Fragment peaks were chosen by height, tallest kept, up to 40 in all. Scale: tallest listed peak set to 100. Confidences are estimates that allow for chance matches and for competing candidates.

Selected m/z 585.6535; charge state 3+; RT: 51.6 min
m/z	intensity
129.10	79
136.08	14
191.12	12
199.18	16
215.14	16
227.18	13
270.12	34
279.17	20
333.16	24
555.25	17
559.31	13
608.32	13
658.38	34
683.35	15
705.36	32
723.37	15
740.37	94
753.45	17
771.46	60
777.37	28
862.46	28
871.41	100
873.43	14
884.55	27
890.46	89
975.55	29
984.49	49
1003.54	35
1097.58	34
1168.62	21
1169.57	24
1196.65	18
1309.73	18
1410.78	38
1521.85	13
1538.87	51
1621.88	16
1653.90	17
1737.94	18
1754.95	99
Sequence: TDKTLVLLMGKEGVHGG (99%)
Modified residues: none
Formula: C76H131N21O24S
Calculated mass: 1753.9397 Da
Matched intensity: 61%
Backbone bonds with an ion: 12 of 16
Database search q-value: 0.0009
Protein match: Profilin-1 (PFN1, P07737)
Location: 106-122
Species: Homo sapiens
Neutral mass: 1753.939 Da
Order taken from the database: E12-V14, H15-G17
Ion assignments:
  199.18 int. LL-CO
  215.14 int. TL
  227.18 int. LL
  270.12 y(3)
  555.25 y(6)
  559.31 b(5)
  658.38 b(6)
  683.35 y(7)
  740.37 y(8)
  753.45 b(7)-H2O
  771.46 b(7)
  871.41 y(9)
  884.55 b(8)
  984.49 y(10)
  1097.58 y(11)
  1196.65 y(12)
  1309.73 y(13)
  1410.78 y(14)
  1521.85 y(15)-NH3
  1538.87 y(15)
  1653.90 y(16)
  1754.95 p

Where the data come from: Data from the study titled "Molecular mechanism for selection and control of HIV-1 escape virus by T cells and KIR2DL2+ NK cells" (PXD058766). The study's record names Homo sapiens and Human immunodeficiency virus 1. The study examines how HLA-C*12:02-restricted CD8+ T cells select an HIV-1 Pol escape mutant (PolV472A) and how KIR2DL2+ NK cells recognise cells infected with it. HLA class I immunopeptidomes were profiled from CD4.221-C*12:02 cells infected with wild-type NL4-3 or the PolV472A mutant virus, each sample split into odd and even HPLC fraction pools. Sample details: strain: CD4.221-C*12:02; material: B lymphoblastoid cells; treatment: HIV-1 NL4-3 PolV472A infection; genotype: virus Pol V472A mutant; time: 3 days post infection; extract: HLA class I peptides (W6/32 immunoprecipitation); fraction: even fraction pool. The peptides went into the measurement without being digested by a protease. Measured on Q Exactive HF.